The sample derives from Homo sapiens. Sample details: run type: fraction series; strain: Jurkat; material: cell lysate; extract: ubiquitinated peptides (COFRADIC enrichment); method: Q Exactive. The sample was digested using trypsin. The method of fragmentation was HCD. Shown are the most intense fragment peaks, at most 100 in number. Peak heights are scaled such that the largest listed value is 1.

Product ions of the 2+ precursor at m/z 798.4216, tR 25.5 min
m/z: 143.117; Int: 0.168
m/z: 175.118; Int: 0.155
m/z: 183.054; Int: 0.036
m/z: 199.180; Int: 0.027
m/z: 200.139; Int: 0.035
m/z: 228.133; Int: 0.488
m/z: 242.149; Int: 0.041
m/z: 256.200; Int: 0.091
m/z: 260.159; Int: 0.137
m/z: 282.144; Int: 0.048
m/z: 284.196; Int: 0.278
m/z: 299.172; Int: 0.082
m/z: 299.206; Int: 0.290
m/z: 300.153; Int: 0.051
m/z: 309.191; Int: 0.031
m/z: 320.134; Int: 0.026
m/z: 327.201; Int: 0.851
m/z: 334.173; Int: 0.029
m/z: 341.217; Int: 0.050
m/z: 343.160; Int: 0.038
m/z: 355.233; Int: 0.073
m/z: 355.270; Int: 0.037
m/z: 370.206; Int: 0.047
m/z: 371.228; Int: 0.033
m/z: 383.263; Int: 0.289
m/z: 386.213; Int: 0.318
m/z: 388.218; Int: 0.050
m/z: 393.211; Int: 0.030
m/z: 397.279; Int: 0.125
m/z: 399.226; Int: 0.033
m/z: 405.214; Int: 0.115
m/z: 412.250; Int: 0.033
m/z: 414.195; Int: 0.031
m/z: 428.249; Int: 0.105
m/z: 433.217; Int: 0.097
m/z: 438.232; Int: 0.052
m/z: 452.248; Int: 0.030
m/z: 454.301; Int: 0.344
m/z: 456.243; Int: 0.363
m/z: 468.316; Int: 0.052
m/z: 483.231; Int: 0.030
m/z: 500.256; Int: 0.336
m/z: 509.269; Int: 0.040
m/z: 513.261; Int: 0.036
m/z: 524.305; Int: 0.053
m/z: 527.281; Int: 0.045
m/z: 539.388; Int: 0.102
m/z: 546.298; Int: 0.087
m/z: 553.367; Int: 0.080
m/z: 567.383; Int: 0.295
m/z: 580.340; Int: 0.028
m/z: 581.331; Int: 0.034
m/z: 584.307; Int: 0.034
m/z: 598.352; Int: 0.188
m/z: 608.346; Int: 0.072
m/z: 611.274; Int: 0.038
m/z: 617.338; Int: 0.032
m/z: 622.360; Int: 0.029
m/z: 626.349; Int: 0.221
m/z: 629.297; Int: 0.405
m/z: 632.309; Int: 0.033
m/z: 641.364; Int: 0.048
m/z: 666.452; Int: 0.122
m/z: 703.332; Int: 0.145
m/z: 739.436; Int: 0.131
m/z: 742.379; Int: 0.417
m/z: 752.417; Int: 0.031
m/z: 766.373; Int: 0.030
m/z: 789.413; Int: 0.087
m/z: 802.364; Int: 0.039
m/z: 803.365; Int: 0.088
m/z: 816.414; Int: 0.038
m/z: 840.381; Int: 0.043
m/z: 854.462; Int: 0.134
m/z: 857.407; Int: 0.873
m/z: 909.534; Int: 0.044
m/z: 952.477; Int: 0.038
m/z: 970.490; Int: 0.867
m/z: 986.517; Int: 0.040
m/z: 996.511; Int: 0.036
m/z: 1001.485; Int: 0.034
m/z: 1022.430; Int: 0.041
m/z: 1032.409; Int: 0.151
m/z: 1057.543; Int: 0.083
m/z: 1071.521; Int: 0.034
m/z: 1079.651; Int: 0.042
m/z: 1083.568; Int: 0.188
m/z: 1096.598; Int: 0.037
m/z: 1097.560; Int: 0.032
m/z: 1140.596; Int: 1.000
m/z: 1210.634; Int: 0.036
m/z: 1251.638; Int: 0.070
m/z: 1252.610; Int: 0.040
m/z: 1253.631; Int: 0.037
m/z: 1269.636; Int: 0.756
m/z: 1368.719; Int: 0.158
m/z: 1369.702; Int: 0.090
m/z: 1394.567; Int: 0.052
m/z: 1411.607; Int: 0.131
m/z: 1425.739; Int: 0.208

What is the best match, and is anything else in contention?
1. [Acetyl]-KGVEGLIDIENPNR: confident

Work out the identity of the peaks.
y1+ (175.118), y3+ (386.213), y4+ (500.256), y5+ (629.297), y6+ (742.379), y7+ (857.407), y8+ (970.490), y9+ (1083.568), y10+ (1140.596), y11+ (1269.636), y12+ (1368.719), y13+ (1425.739), b2+ (228.133), b3+ (327.201), b4+ (456.243), b5+ (513.261), b6+ (626.349), b7+ (739.436), b8+ (854.462), b11+ (1210.634), y4-NH3+ (483.231), y7-NH3+ (840.381), y8-H2O+ (952.477), y11-H2O+ (1251.638), y11-NH3+ (1252.610), b3-H2O+ (309.191), b4-H2O+ (438.232), a1+ (143.117), a2+ (200.139), a3+ (299.206), a4+ (428.249), a6+ (598.352), precursor-H2O++ (789.413), internal EGL-H2O (282.144), internal GLI (284.196), internal EGL (300.153), internal GVEG (343.160)

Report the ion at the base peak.
m/z: 1140.596 | Ion: y10+ | Description: the last 10 residues (GLIDIENPNR), charge 1+

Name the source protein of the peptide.
28 kDa heat- and acid-stable phosphoprotein (PDAP1, Q13442), residues 75 to 88.